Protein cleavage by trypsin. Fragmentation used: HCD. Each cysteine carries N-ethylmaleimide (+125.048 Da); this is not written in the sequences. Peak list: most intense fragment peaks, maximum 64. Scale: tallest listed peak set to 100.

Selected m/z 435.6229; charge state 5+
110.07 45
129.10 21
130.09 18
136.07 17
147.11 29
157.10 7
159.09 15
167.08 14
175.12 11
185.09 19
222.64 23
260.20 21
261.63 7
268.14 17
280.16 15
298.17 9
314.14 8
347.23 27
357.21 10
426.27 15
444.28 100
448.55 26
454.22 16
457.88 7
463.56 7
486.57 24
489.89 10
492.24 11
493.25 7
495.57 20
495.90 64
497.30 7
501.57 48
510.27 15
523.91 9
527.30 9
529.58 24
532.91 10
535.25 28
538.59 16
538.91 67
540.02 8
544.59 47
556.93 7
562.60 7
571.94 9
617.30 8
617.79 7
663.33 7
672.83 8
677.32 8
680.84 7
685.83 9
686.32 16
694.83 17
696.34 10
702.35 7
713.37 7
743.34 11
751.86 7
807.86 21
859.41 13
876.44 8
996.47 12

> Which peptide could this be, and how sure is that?
QRLEWYHHTHNEVPSLK (prob. 0.99)

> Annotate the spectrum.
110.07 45 immonium H
129.10 21 y1-H2O
130.09 18 y1-NH3
136.07 17 immonium Y
147.11 29 y1
157.10 7 internal PS-CO
159.09 15 immonium W
167.08 14 internal PS-H2O
175.12 11 unknown
185.09 19 internal PS
222.64 23 y4 2+
260.20 21 y2
261.63 7 unknown
268.14 17 b2-NH3
280.16 15 internal PSL-H2O
298.17 9 internal PSL
314.14 8 unknown
347.23 27 y3
357.21 10 unknown
426.27 15 y4-H2O
444.28 100 y4
448.55 26 unknown
454.22 16 unknown
457.88 7 unknown
463.56 7 b10 3+
486.57 24 unknown
489.89 10 unknown
492.24 11 unknown
493.25 7 unknown
495.57 20 unknown
495.90 64 unknown
497.30 7 unknown
501.57 48 b11 3+
510.27 15 b4-NH3
523.91 9 unknown
527.30 9 b4
529.58 24 unknown
532.91 10 unknown
535.25 28 unknown
538.59 16 unknown
538.91 67 unknown
540.02 8 unknown
544.59 47 b12 3+
556.93 7 unknown
562.60 7 unknown
571.94 9 unknown
617.30 8 b9-H2O 2+
617.79 7 b9-NH3 2+
663.33 7 unknown
672.83 8 unknown
677.32 8 unknown
680.84 7 unknown
685.83 9 b10-H2O 2+
686.32 16 b10-NH3 2+
694.83 17 b10 2+
696.34 10 b5-NH3
702.35 7 unknown
713.37 7 b5
743.34 11 b11-NH3 2+
751.86 7 b11 2+
807.86 21 b12-NH3 2+
859.41 13 b6-NH3
876.44 8 b6
996.47 12 b7-NH3

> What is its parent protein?
BY PROTMAP: gi|342319050|gb|EGU11002.1| Proteasome subunit beta type [Rhodotorula glutinis ATCC 204091] (FGENESH: predicted gene_14.35, A0A0K3CLU0, Rhodotorula toruloides), residues 83 to 99; the same sequence is also encoded elsewhere (other genes: 2).